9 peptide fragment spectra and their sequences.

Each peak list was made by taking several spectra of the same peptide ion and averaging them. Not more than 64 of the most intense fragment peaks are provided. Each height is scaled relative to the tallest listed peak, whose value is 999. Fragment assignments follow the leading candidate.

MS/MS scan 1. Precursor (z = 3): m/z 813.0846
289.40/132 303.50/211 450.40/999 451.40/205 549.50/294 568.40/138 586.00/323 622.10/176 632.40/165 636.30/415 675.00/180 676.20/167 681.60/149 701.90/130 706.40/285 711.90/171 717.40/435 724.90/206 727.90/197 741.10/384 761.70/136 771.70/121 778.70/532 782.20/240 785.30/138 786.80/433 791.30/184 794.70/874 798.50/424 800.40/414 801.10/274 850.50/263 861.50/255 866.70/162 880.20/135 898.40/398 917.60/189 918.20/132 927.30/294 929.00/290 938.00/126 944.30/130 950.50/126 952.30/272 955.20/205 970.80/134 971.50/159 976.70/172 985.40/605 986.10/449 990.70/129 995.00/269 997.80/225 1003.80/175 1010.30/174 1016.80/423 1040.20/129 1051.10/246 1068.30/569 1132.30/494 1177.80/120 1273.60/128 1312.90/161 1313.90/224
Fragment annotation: y3 +FQR = 450.40, y4 +V = 549.50, y5 +S = 636.30, y7 +VD = 850.50, y13(2+) = 761.70, y16(2+) +IAQ = 917.60, y18(2+) +QA = 1016.80, b7 = 717.40, b13 = 1312.90, b15(2+) +QM[Oxidation] = 794.70, b19(2+) = 995.00, b20(2+) +F = 1068.30, b21(2+) +Q = 1132.30, b9-H2O = 898.40, y12(2+) or b14-H2O(2+) = 711.90, y3 iso1 = 451.40
Possible sequences:
- DSTTQAIAQVALLQM[Oxidation]VDSVFQR [confident, 99%]
Monoisotopic mass: 2436.2319 Da | Bonds covered: 11 of 21 | Stretches of unproven order: D1-T4, Q5-A6, A8-Q9, V10-L13, Q14-M15, V16-D17

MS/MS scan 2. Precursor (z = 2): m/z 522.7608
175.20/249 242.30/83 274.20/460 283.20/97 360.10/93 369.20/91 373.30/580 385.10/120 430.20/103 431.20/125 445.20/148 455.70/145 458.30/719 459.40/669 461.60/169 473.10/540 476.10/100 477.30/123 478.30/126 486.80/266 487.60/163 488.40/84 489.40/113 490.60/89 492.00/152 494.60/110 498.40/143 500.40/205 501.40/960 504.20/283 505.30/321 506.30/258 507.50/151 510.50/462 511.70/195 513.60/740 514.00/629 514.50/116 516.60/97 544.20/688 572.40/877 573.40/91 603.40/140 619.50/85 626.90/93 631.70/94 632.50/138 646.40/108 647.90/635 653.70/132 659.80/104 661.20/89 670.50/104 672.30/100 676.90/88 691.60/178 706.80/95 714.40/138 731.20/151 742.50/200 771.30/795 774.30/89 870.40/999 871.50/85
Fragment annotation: y1 +R = 175.20, y2 +V = 274.20, y3 +V = 373.30, y4 +Q = 501.40, y5 +A = 572.40, b3 +C[Pyro-carbamidomethyl]SE = 360.10, b4 +I = 473.10, b5 +A = 544.20, b6 +Q = 672.30, b7 +V = 771.30, b8 +V = 870.40, parent-H2O(2+) = 513.60, y5 iso1 = 573.40, b8 iso1 = 871.50
Possible sequences:
- C[Pyro-carbamidomethyl]SEIAQVVR [confident, 99%]
Monoisotopic mass: 1043.5070 Da | Bonds covered: 6 of 8 | Stretches of unproven order: C1-E3

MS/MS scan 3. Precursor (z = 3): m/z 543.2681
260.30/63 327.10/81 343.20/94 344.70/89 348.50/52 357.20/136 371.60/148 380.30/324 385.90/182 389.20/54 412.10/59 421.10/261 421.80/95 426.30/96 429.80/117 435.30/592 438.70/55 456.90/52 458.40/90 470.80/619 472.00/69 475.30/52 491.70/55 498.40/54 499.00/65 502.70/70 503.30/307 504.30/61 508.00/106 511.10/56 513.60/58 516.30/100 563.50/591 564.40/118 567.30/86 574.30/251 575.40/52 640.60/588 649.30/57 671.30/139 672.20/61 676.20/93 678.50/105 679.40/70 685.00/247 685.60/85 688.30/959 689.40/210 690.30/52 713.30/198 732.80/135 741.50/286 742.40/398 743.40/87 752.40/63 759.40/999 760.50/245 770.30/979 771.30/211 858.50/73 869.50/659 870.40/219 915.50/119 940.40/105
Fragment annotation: y2 +LK = 260.30, y3 +E = 389.20, y4 +N = 503.30, y5 +A = 574.30, y6 +N = 688.30, y6(2+) = 344.70, y7 +A = 759.40, y7(2+) = 380.30, y8 +V = 858.50, y8(2+) = 429.80, y9 +G = 915.50, y9(2+) = 458.40, b5 = 713.30, b5(2+) = 357.20, b6 +G = 770.30, b6(2+) = 385.90, b7 +V = 869.50, b7(2+) = 435.30, b8 +A = 940.40, b8(2+) = 470.80, b10(2+) +NA = 563.50, b12(2+) +NE = 685.00, b13(2+) +L = 741.50, y6-NH3 = 671.30, b6-H2O = 752.40, b7-H2O(2+) = 426.30, y4 iso1 = 504.30, y5 iso1 = 575.40, y6-NH3 iso1 = 672.20, y7 iso1 = 760.50, b6 iso1 = 771.30, b7 iso1 = 870.40
Possible sequences:
- HIM[Oxidation]EWGVANANELK [confident, 99%]
Monoisotopic mass: 1626.7824 Da | Bonds covered: 9 of 13 | Stretches of unproven order: H1-W5

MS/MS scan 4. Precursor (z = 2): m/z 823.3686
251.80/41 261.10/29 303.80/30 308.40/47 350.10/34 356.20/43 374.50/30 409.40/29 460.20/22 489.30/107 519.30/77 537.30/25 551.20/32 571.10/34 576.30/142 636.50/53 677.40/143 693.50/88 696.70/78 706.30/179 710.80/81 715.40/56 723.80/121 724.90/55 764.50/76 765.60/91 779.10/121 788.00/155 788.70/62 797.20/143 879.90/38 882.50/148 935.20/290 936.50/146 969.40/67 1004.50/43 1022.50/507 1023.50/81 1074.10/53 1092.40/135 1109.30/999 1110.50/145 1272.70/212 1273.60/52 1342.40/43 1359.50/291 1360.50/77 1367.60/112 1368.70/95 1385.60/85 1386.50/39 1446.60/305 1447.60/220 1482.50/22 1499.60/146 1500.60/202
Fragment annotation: y2 +NK = 261.10, y4 +DL = 489.30, y5 +S = 576.30, y6 +T = 677.40, y7 +S = 764.50, y9 +GN = 935.20, y10 +S = 1022.50, y11 +S = 1109.30, y13 +SY = 1359.50, y14 +S = 1446.60, y14(2+) = 723.80, y15(2+) +Q = 788.00, b5 = 537.30, b9 = 882.50, b10 +S = 969.40, b14 = 1385.60, b15 +N = 1499.60, y10-H2O = 1004.50, y11-NH3 = 1092.40, y15-H2O(2+) = 779.10, b5-H2O = 519.30, b14-H2O = 1367.60, b15-NH3 = 1482.50, y12 or b13 = 1272.70, y10 iso1 = 1023.50, y11 iso1 = 1110.50, y13 iso1 = 1360.50, b14-H2O iso1 = 1368.70, b14 iso1 = 1386.50, y14 iso1 = 1447.60
Possible sequences:
- AQSSYSSGNSTSDLNK [confident, 99%]
Monoisotopic mass: 1644.7227 Da | Bonds covered: 12 of 15 | Stretches of unproven order: S4-Y5, G8-N9, D13-L14

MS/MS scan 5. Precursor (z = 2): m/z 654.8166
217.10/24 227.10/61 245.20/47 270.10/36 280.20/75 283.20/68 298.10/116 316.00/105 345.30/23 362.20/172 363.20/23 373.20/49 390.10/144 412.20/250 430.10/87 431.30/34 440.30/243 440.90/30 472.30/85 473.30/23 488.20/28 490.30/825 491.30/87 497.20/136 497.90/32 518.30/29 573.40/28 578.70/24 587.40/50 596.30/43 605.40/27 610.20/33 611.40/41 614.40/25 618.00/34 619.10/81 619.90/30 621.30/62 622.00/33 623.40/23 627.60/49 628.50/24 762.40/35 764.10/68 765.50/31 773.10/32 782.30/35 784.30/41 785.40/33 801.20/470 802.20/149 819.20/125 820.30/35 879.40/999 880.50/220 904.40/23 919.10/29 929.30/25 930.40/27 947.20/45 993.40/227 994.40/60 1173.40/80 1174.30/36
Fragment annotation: y3 +PFV = 362.20, y4 +K = 490.30, y6 +EY = 782.30, y7 +P = 879.40, y7(2+) = 440.30, y8 +N = 993.40, y8(2+) = 497.20, b2 +EW = 316.00, b3 +N = 430.10, b6 +PEY = 819.20, y4-H2O = 472.30, b2-H2O = 298.10, b3-H2O = 412.20, b6-H2O = 801.20, b7-H2O = 929.30, b7-NH3 = 930.40, b9-H2O = 1173.40, y3 iso1 = 363.20, b3 iso1 = 431.30, y4 iso1 = 491.30, b6 iso1 = 820.30, y7 iso1 = 880.50, y8 iso1 = 994.40, b9-H2O iso1 = 1174.30
Possible sequences:
- EWNPEYKPFV [confident, 99%]
Monoisotopic mass: 1307.6186 Da | Bonds covered: 5 of 9 | Stretches of unproven order: E1-W2, E5-Y6, P8-V10

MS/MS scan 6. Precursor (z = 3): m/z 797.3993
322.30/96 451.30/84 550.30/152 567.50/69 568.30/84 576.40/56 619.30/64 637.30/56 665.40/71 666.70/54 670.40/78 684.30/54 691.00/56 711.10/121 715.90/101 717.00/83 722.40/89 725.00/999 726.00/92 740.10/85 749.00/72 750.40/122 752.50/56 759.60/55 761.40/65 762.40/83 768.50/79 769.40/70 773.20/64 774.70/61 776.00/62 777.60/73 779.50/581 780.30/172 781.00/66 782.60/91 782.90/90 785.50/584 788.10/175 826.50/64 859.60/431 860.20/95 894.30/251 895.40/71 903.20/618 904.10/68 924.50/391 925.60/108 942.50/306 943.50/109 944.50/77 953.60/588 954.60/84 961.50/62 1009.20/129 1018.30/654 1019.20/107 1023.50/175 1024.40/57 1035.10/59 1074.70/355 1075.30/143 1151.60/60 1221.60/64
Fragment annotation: y2 +FR = 322.30, y3 +E = 451.30, y4 +V = 550.30, y5 +D = 665.40, y6 +G = 722.40, y7 +G = 779.50, y8 +D = 894.30, y9 +E = 1023.50, y10 +Q = 1151.60, y10(2+) = 576.40, y13(2+) +PSI = 725.00, y15(2+) +IR = 859.60, y16(2+) +S = 903.20, y17(2+) +T = 953.60, y18(2+) +E = 1018.30, y19(2+) +I = 1074.70, b8 = 942.50, b19(2+) = 1035.10, y7-H2O = 761.40, y7-NH3 = 762.40, y13-H2O(2+) = 715.90, y18-H2O(2+) = 1009.20, b5-H2O = 568.30, b7-H2O = 768.50, b8-H2O = 924.50, b13-H2O(2+) = 740.10, y8 iso1 = 895.40, b8-H2O iso1 = 925.60, b8 iso1 = 943.50, y9 iso1 = 1024.40
Possible sequences:
- ELIETSIRPSIQEDGGDVEFR [confident, 99%]
Monoisotopic mass: 2389.1761 Da | Bonds covered: 15 of 20 | Stretches of unproven order: E1-L2, I7-R8, P9-I11, F20-R21

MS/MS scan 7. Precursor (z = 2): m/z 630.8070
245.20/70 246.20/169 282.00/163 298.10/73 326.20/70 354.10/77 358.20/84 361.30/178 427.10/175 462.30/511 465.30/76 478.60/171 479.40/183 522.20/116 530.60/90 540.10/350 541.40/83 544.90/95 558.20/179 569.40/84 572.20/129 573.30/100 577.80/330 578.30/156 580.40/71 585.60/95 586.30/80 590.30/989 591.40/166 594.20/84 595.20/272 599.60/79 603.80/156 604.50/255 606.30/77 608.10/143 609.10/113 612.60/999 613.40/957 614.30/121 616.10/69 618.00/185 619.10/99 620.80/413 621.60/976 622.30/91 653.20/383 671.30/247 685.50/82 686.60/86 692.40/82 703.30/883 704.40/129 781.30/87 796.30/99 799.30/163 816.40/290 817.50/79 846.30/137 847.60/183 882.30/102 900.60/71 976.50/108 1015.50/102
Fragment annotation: y2 +AR = 246.20, y3 +D = 361.30, y4 +T = 462.30, y5 +Q = 590.30, y6 +L = 703.30, y7 +L = 816.40, b5 = 558.20, b6 +L = 671.30, b7 +Q = 799.30, b8 +T = 900.60, b9 +D = 1015.50, b3-H2O = 298.10, b4-H2O = 427.10, b6-H2O = 653.20, b7-H2O = 781.30, b8-H2O = 882.30, parent-H2O(2+) = 621.60, y5 iso1 = 591.40, y6 iso1 = 704.40, y7 iso1 = 817.50
Possible sequences:
- EADELLQTDAR [confident, 99%]
Monoisotopic mass: 1259.5994 Da | Bonds covered: 6 of 10 | Stretches of unproven order: E1-E4, A10-R11

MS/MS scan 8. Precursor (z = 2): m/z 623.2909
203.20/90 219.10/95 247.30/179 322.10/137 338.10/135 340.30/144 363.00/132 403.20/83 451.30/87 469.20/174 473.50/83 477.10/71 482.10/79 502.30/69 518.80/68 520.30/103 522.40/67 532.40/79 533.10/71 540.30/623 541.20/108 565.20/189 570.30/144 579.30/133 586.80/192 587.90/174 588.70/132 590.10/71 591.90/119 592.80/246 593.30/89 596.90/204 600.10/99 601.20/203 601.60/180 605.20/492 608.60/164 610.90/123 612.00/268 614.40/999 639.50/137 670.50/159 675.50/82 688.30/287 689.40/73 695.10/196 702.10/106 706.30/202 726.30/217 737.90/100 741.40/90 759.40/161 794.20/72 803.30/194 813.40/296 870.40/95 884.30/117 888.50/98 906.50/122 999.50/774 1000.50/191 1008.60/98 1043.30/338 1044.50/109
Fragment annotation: y2 +PS = 203.20, y3 +H = 340.30, y4 +E = 469.20, y5 +A = 540.30, y6 +V = 639.50, y7 +S = 726.30, y8 +S = 813.40, y9 +A = 884.30, y10 +D = 999.50, b2 +FV = 247.30, b5 +DAS = 520.30, b7 +SV = 706.30, b9 +AE = 906.50, b10 +H = 1043.30, y3-H2O = 322.10, y4-H2O = 451.30, b5-H2O = 502.30, b7-H2O = 688.30, b8-H2O = 759.40, b9-H2O = 888.50, a2 = 219.10, parent-H2O(2+) = 614.40, y5 iso1 = 541.20, b7-H2O iso1 = 689.40, y10 iso1 = 1000.50, b10 iso1 = 1044.50
Possible sequences:
- FVDASSVAEHPS [confident, 99%]
Monoisotopic mass: 1244.5673 Da | Bonds covered: 9 of 11 | Stretches of unproven order: F1-V2, P11-S12

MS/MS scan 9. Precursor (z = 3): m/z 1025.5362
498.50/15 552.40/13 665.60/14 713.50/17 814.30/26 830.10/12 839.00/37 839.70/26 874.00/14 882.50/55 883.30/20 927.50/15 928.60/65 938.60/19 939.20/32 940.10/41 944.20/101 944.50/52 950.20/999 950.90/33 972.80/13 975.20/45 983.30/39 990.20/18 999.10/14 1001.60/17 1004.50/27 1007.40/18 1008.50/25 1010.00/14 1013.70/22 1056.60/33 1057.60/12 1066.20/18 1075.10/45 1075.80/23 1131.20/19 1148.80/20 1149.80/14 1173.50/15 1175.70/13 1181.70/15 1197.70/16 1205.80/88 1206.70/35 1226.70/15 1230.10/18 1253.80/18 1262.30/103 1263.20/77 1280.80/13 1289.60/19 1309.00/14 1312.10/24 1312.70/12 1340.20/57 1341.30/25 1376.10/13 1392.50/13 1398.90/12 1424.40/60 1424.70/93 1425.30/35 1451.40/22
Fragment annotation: y7 = 814.30, y9 +EL = 1056.60, y15(2+) = 839.00, y16(2+) +S = 882.50, y18(2+) +AN = 975.20, y22(2+) = 1205.80, y23(2+) +L = 1262.30, y25(2+) +GV = 1340.20, y27(2+) +PA = 1424.70, y27(3+) = 950.20, b11-NH3 = 1008.50, y9 iso1 = 1057.60
Possible sequences:
- AGVPAGVLNM[Oxidation]VTANSPSEHGIELTTNPLIR [confident, 99%]
Monoisotopic mass: 3073.5866 Da | Bonds covered: 9 of 29 | Stretches of unproven order: A1-V3, P4-A5, G6-V7, N9-T12, A13-N14, P16-I21, E22-L23, T24-R30

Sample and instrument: Taxon: Schizosaccharomyces pombe. How were the ions fragmented? By CID. Fragment tolerance: 0.5 m/z.